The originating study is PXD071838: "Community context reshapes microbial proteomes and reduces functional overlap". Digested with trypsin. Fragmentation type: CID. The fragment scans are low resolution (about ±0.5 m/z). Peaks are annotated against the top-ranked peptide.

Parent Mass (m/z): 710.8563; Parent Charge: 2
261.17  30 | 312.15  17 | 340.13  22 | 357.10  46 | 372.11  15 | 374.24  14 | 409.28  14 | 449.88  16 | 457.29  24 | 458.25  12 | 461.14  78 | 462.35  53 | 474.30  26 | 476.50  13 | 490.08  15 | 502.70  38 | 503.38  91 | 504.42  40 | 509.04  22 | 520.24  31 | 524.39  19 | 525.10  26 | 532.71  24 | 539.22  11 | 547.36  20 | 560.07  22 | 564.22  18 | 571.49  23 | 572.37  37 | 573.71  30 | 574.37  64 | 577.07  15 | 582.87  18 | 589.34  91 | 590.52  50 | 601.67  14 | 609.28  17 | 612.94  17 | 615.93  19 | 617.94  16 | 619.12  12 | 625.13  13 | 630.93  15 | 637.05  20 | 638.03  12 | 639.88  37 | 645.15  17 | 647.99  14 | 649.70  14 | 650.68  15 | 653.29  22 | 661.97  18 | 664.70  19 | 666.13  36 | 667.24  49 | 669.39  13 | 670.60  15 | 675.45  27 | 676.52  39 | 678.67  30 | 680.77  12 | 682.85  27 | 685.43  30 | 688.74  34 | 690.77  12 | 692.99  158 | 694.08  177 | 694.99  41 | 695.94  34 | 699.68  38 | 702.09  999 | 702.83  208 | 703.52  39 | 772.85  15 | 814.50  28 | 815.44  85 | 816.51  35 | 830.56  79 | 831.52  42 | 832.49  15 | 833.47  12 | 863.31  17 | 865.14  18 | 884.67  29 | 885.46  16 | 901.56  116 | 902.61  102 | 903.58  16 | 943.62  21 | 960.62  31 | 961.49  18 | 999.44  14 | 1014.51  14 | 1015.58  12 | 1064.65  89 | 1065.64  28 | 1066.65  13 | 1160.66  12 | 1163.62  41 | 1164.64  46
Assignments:
- y2, 261.17
- b3-NH3, 340.13
- b3, 357.10
- y4, 461.14
- b4-NH3, 503.38
- b4-NH3 13C, 504.42
- b4, 520.24
- y5-NH3, 572.37
- b5-NH3, 574.37
- y5, 589.34
- y6-NH3, 685.43
- precursor-H2O²⁺, 702.09
- b7-H2O, 814.50
- b7-NH3, 815.44
- b7-NH3 13C, 816.51
- y7, 830.56
- y7 13C, 831.52
- y8, 901.56
- b8-NH3, 943.62
- b8, 960.62
- b8 13C, 961.49
- y9, 1064.65
- y9 13C, 1065.64
- y10, 1163.62
Suggested sequence: QEVYAQIQAENK - 99%
Mods: none
Elemental formula: C61H97N17O22
Calculated monoisotopic mass: 1419.6994 Da
Backbone bonds with an ion: 7 of 11
Species: Butyrivibrio fibrisolvens
Neutral mass: 1419.698 Da
Order not fixed by the main ion series: Q1-E2, Q6-I7, A9-E10, N11-K12